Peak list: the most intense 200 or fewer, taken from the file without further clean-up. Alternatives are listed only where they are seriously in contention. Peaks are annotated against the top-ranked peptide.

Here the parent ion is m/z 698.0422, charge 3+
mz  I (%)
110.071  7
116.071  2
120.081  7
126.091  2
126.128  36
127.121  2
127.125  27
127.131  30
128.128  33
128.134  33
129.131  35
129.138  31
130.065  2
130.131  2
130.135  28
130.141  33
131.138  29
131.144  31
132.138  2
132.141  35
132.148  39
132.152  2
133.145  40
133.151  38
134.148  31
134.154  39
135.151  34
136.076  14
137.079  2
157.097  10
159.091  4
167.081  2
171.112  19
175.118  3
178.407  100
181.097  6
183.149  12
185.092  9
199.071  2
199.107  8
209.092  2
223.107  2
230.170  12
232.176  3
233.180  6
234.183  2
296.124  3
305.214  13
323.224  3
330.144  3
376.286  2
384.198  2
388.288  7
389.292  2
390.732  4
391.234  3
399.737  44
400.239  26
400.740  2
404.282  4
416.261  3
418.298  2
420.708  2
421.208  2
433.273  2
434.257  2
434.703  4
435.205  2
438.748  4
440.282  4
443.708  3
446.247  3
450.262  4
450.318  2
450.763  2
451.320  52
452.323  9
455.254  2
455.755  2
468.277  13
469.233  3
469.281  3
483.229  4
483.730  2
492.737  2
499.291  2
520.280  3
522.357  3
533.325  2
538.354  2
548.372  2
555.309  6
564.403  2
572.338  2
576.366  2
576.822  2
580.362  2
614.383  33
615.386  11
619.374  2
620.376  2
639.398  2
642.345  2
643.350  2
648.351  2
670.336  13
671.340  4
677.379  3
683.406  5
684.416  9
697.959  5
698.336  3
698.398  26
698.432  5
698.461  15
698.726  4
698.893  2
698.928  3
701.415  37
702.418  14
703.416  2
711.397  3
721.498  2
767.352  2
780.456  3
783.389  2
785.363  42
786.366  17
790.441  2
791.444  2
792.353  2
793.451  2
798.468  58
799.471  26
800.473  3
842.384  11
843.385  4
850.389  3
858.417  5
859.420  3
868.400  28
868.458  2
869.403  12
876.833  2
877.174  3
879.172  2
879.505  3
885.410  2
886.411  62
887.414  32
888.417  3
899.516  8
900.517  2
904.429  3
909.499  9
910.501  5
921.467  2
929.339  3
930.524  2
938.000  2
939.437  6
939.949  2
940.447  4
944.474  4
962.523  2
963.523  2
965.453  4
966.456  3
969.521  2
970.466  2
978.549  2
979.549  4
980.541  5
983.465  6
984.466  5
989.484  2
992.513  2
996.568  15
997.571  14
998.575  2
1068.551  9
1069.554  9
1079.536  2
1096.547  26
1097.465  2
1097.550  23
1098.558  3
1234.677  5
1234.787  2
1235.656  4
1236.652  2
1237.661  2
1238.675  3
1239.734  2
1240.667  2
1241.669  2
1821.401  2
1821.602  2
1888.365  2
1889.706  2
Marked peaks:
reporter: 126.128
reporter: 127.121
reporter: 127.125
reporter: 127.131
reporter: 128.128
reporter: 128.134
reporter: 129.131
reporter: 129.138
reporter: 130.131
reporter: 130.135
reporter: 130.141
reporter: 131.138
reporter: 131.144
reporter: 132.138
reporter: 132.141
reporter: 132.148
reporter: 132.152
reporter: 133.145
reporter: 133.151
reporter: 134.148
reporter: 134.154
reporter: 135.151
immonium Y: 136.076
immonium Y isotope: 137.079
int PS-CO: 157.097
int PS-H2O: 167.081
int TP-CO: 171.112
int TP-H2O: 181.097
int PS: 185.092
int TP: 199.107
tag ion: 305.214
y4-H2O++: 390.732
y4-H2O++ isotope: 391.234
y4++: 399.737
y4++ isotope: 400.239
y4++ 2nd isotope: 400.740
a1: 440.282
y5++: 450.262
y5++ isotope: 450.763
y1: 451.320
y1 isotope: 452.323
b1: 468.277
b1 isotope: 469.281
b2: 555.309
y2: 614.383
y2 isotope: 615.386
a3: 642.345
a3 isotope: 643.350
b3: 670.336
b3 isotope: 671.340
y3-H2O: 683.406
y3: 701.415
y3 isotope: 702.418
y3 2nd isotope: 703.416
b4-H2O: 767.352
y4-H2O: 780.456
b4: 785.363
b4 isotope: 786.366
y4: 798.468
y4 isotope: 799.471
y4 2nd isotope: 800.473
a5: 858.417
a5 isotope: 859.420
b5-H2O: 868.400
b5-H2O isotope: 869.403
b5: 886.411
b5 isotope: 887.414
b5 2nd isotope: 888.417
y5: 899.516
y5 isotope: 900.517
b6-H2O: 965.453
b6-H2O isotope: 966.456
y6-H2O: 978.549
y6-NH3: 979.549
b6: 983.465
b6 isotope: 984.466
y6: 996.568
y6 isotope: 997.571
y6 2nd isotope: 998.575
a7: 1068.551
a7 isotope: 1069.554
b7: 1096.547
b7 isotope: 1097.550
b7 2nd isotope: 1098.558
Peptide: [TMTpro]-YSDDTPLPTPSYK[TMTpro] (confidence 99%)
PTMs: a TMTpro tag on the N-terminus and a TMTpro tag on K13
Elemental formula: C83[13C]14H148N16[15N]4O30
Calculated monoisotopic mass: 2091.1021 Da
Error: +1.3 ppm
Matched intensity: 75%
Organism: Homo sapiens
Stretches of unproven order: none

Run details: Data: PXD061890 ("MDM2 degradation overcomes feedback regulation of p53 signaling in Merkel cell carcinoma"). The sample was prepared from Homo sapiens. The study tests whether degrading MDM2 (KTX-049, KT-253) activates p53 more potently than inhibiting it (DS-3032) in Merkel cell carcinoma. In this dataset, virus-positive MCC cell lines MKL-1 and WaGa were treated in triplicate with DMSO, KTX-049 or DS-3032 for 1 or 24 h. Their proteomes were profiled by TMT multiplexing, with each run being one fraction of a cell-line plex. Proteolysis was carried out with trypsin. Fragmentation: HCD; instrument: Orbitrap Fusion Lumos.